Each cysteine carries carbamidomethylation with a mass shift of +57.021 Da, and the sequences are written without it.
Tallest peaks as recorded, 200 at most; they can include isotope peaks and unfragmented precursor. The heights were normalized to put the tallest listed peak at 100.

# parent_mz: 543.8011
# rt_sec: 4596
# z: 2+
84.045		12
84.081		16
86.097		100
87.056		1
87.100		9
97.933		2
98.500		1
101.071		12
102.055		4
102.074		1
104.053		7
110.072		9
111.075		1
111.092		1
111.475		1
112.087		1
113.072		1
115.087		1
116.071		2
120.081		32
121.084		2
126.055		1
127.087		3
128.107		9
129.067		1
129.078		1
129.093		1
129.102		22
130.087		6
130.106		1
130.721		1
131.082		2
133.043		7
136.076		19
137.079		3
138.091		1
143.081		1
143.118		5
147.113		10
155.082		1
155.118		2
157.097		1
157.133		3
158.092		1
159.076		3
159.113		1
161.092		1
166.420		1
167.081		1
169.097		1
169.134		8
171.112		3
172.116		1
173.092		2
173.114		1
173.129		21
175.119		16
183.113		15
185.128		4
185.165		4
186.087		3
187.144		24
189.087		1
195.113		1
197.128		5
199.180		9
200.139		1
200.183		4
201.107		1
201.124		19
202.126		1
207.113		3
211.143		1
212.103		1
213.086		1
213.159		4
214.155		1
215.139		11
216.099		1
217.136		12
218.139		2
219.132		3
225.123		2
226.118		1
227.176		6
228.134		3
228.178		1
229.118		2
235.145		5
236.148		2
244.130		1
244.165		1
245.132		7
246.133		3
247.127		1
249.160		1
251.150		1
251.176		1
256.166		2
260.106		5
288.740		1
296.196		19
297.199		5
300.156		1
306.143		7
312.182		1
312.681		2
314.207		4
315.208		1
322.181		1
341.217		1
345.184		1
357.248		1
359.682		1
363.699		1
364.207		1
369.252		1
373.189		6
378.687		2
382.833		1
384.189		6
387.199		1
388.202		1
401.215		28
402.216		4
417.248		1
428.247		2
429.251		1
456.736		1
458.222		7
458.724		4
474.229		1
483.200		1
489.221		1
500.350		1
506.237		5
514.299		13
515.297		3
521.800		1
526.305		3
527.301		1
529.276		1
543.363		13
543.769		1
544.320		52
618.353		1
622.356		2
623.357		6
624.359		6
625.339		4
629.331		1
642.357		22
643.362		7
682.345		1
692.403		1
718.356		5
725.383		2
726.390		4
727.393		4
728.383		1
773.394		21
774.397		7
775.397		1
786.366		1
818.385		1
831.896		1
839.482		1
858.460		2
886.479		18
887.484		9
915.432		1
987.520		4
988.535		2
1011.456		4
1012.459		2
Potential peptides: {"VTLMQIPER": 0.99}
Modifications: none
Monoisotopic mass: 1085.5903 Da
Error: -2.5 ppm
Intensity explained: 51%
Cleavages seen: 6 of 8
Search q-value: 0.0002
Protein: RRM domain-containing protein (NEMVEDRAFT_v1g113484, A7SCN6)
Species: Nematostella vectensis
Order taken from the database: V1-T2, P7-E8
Annotated peaks: y1 = 175.119, y3 = 401.215, y4 = 514.299, y5 = 642.357, y6 = 773.394, y6²⁺ = 387.199, y7 = 886.479, b2 = 201.124, b3 = 314.207, y1-NH3 = 158.092, y3-NH3 = 384.189, y5-H2O²⁺ = 312.681, y6-NH3²⁺ = 378.687, b2-H2O = 183.113, b3-H2O = 296.196, a2 = 173.129, internal TL-CO = 187.144, internal TL-H2O = 197.128, internal IP = 211.143, internal TL = 215.139, internal LM-CO = 217.136, internal LM = 245.132, internal MQ = 260.106, internal LMQ = 373.189, immonium E-H2O = 84.045, immonium L/I = 86.097, immonium Q = 101.071, immonium E = 102.055, immonium M = 104.053, immonium R-NH3 = 112.087, immonium L/I+i = 87.100, immonium Q+i = 102.074, b2+i = 202.126, internal LM-CO+i = 218.139, b3-H2O+i = 297.199, b3+i = 315.208, y3+i = 402.216, y4+i = 515.297, y5+i = 643.362, y6+i = 774.397, y6+2i = 775.397, y7+i = 887.484

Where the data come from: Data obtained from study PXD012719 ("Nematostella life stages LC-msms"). Source organism: Nematostella vectensis. The digesting enzyme was trypsin. For these measurements the instrument was Q Exactive and fragmentation was done by HCD.